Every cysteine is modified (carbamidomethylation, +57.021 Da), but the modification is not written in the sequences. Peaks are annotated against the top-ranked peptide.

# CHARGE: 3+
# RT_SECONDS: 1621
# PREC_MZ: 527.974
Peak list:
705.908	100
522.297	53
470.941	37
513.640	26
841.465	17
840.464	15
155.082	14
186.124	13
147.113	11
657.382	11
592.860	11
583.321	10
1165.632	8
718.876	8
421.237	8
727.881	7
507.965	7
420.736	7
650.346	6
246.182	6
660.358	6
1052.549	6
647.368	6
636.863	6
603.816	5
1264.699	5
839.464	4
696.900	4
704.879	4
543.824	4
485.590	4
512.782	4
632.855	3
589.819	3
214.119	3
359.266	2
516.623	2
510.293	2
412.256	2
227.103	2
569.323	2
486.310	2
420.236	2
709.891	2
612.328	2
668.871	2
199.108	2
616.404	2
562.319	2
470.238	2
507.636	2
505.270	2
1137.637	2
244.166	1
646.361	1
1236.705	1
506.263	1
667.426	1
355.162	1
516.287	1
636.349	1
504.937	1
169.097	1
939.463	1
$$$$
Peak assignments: 147.113 is y1 +K | 246.182 is y2 +V | 359.266 is y3 +L | 616.404 is y6 +SGI | 592.860 is y11²⁺ | 657.382 is y12²⁺ +E | 705.908 is y13²⁺ +P | 470.941 is y13³⁺ | 612.328 is b11²⁺ | 668.871 is b12²⁺ +L | 696.900 is y13-H2O²⁺ | 603.816 is b11-NH3²⁺ | 660.358 is b12-NH3²⁺ | 709.891 is b13-NH3²⁺ | 522.297 is prec-NH3³⁺ | 199.108 is internal PE-CO | 227.103 is internal PE | 355.162 is internal PEQ
Suggested sequence: [Carbamyl]-KPEQGQRVSGILVK (0.90)
Chemical formula: C68H120N22O21
Calculated mass: 1580.8998 Da
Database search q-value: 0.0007
Measured neutral mass: 1580.900 Da
Stretches of unproven order: Q4-V8, S9-I11

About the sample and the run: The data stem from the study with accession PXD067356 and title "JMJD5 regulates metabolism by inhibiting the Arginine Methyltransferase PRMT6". Species listed for the study: Homo sapiens and Mus musculus. The study asks how the dioxygenase JMJD5 acts on its targets and identifies arginine hydroxylation of ISY1, which then inhibits PRMT6. These runs analyse ISY1 in the presence of wild-type or catalytically dead JMJD5, in triplicate, presumably to detect the JMJD5-dependent hydroxylation. Sample conditions: genotype: JMJD5 catalytically dead mutant. The peptides come from proteins digested with trypsin. Measured on Orbitrap Fusion Lumos (HCD).